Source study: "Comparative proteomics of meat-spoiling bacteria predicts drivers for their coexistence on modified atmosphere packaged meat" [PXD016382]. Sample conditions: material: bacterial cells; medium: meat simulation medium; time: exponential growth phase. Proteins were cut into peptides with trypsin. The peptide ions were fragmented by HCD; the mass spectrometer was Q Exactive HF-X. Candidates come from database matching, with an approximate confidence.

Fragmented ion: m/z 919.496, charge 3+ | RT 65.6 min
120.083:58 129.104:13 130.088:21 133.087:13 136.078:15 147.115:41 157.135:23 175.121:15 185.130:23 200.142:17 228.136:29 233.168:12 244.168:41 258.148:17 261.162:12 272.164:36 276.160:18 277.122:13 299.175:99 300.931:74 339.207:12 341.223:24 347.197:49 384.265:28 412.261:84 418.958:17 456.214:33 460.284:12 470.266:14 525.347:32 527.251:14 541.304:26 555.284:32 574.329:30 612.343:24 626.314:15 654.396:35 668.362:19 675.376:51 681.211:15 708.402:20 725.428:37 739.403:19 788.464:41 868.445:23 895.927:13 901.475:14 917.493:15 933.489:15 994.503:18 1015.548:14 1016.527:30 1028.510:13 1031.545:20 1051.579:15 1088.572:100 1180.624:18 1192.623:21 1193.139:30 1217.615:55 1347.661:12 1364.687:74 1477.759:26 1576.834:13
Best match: AINLLEAPTAGEVIFEGNELTNLAEK
Reliability: 0.99
Mods: none
Theoretical neutral mass: 2755.4280 Da
Matched intensity: 72%
Bond coverage: 21 of 25
Neutral mass: 2755.466 Da
Stretches of unproven order: A1-I2, P8-G11
Ion assignments: 120.08 = Imm-F; 129.10 = y1-H2O; 130.09 = y1-NH3; 147.12 = y1; 157.14 = a2; 185.13 = b2; 200.14 = int(IN-CO); 228.14 = int(IN); 233.17 = int(IF-CO); 258.15 = y2-H2O; 261.16 = int(IF); 276.16 = y2; 277.12 = int(FE); 299.18 = b3; 341.22 = int(INL); 347.20 = y3; 384.27 = a4; 412.26 = b4; 456.21 = int(PTAGE); 460.28 = y4; 470.27 = int(NLLE); 525.35 = b5; 555.28 = int(PTAGEV); 574.33 = y5; 654.40 = b6; 675.38 = y6; 708.40 = b7-NH3; 725.43 = b7; 788.46 = y7; 917.49 = y8; 1016.53 = y19++; 1031.55 = y9; 1051.58 = b11; 1088.57 = y10; 1180.62 = b12; 1217.62 = y11; 1347.66 = y12-NH3; 1364.69 = y12; 1477.76 = y13; 1576.83 = y14